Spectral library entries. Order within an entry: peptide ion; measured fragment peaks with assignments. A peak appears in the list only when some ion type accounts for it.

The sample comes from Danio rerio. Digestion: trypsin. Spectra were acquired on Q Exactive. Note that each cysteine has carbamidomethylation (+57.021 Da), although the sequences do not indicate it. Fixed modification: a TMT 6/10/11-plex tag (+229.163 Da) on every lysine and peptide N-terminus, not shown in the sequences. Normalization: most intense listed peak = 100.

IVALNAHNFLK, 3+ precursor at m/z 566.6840
110.072	100	imm H
120.081	20	imm F
230.171	54	intact tag
343.255	38	b1+
376.277	40	y1+
513.361	42	b3+
626.445	16	b4+
811.525	15	b6+
ID confidence: near certain

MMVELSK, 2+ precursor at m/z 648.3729
102.055	5	imm E
230.171	100	intact tag
333.216	9	a1+
361.211	26	b1+
376.276	14	y1+
492.252	9	b2+
591.320	8	b3+
705.435	6	y4+
720.362	16	b4+
ID confidence: near certain

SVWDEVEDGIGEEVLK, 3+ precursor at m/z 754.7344
187.072	12	internal GE
230.171	46	intact tag
317.202	11	b1+
376.276	83	y1+
416.270	18	b2+
489.361	100	y2+
588.427	16	y3+
602.352	15	b3+
717.379	63	b4+
846.423	80	b5+
903.536	34	y6+
945.488	18	b6+
1189.560	14	b8+
1246.579	56	b9+
ID confidence: near certain

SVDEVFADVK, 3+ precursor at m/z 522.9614
120.081	100	imm F
230.171	30	intact tag
376.276	50	y1+
475.345	28	y2+
531.298	48	b3+
590.373	11	y3+
632.346	11	a4+
660.342	73	b4+
661.407	18	y4+
731.415	8	a5+
759.411	27	b5+
ID confidence: near certain